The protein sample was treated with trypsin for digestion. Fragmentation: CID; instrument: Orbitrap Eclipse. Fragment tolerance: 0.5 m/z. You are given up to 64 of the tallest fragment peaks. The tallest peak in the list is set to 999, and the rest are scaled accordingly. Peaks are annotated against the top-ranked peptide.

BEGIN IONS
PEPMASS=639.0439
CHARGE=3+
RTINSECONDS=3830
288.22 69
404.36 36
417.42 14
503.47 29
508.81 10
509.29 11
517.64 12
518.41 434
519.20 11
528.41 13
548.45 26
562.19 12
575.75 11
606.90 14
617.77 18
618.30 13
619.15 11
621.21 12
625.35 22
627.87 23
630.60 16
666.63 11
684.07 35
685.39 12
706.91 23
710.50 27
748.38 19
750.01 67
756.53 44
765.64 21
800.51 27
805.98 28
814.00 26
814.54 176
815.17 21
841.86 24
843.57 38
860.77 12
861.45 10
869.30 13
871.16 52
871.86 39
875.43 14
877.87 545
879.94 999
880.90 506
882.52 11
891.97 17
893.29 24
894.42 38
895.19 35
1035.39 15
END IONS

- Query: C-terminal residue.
  Arginine, symbol R.

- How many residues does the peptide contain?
  Number of residues: 11.

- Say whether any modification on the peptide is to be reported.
  Yes. Reportable: a TMTpro tag on the N-terminus and a TMTpro tag on K7.

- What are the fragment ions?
  288.22,y2
404.36,b1
503.47,b2
518.41,y6++
625.35,y8++
706.91,y9++
750.01,b8++
756.53,y10++
765.64,b4
814.54,b9++
871.16,b10++

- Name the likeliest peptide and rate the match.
  #1 (tmtpro)-VVYVDGK(tmtpro)EEIR | 99%

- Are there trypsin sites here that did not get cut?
  Total missed: 1 (after K7).

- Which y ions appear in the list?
  y2, y6, y8, y9 and y10.